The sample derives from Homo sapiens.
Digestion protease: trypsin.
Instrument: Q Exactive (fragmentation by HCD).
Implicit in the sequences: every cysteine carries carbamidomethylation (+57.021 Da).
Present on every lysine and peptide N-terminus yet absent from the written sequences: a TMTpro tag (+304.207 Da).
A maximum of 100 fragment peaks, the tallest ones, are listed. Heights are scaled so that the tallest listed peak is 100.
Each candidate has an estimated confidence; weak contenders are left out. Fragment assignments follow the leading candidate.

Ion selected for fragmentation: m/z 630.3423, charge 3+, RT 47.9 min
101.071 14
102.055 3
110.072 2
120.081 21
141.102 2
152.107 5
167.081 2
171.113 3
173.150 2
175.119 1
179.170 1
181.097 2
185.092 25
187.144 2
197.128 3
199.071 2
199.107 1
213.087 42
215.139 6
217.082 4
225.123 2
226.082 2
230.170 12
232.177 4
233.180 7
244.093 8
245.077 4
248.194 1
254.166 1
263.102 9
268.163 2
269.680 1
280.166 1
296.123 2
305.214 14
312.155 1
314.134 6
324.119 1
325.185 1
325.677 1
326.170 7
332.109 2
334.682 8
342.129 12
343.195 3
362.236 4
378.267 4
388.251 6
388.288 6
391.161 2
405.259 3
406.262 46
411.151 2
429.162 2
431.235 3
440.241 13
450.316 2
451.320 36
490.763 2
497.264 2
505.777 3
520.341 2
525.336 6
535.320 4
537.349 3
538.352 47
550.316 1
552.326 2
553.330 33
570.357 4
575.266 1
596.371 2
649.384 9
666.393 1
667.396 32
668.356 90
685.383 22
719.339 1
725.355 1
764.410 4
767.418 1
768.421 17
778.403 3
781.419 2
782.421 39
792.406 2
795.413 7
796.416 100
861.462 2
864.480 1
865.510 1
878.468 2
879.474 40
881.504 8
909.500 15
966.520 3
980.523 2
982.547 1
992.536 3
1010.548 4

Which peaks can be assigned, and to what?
{"451.320": "y1 +K", "538.352": "y2 +S", "269.680": "y2^2+", "667.396": "y3 +E", "782.421": "y4 +D", "879.474": "y5 +P", "440.241": "y5^2+", "980.523": "y6 +T", "490.763": "y6^2+", "406.262": "b1 +T", "553.330": "b2 +F", "668.356": "b3 +D", "796.416": "b4 +Q", "909.500": "b5 +L", "1010.548": "b6 +T", "520.341": "y2-H2O", "649.384": "y3-H2O", "764.410": "y4-H2O", "861.462": "y5-H2O", "431.235": "y5-H2O^2+", "535.320": "b2-H2O", "778.403": "b4-H2O", "992.536": "b6-H2O", "378.267": "a1", "525.336": "a2", "768.421": "a4", "881.504": "a5", "982.547": "a6", "171.113": "int(TP-CO)", "181.097": "int(TP-H2O)", "185.092": "int(PD-CO)", "187.144": "int(LT-CO)", "197.128": "int(LT-H2O)", "199.071": "int(ES-H2O)", "199.107": "int(TP)", "213.087": "int(PD)", "215.139": "int(LT)", "217.082": "int(ES)", "244.093": "int(DQ)", "245.077": "int(DE)", "263.102": "int(FD)", "296.123": "int(TPD-H2O)", "314.134": "int(TPD)", "324.119": "int(PDE-H2O)", "325.185": "int(QLT-H2O)", "332.109": "int(DES)", "342.129": "int(PDE)", "343.195": "int(QLT)", "391.161": "int(FDQ)", "429.162": "int(PDES)", "101.071": "imm(Q)", "102.055": "imm(E)", "120.081": "imm(F)", "305.214": "intact tag"}

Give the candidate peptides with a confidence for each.
TFDQLTPDESK - 99%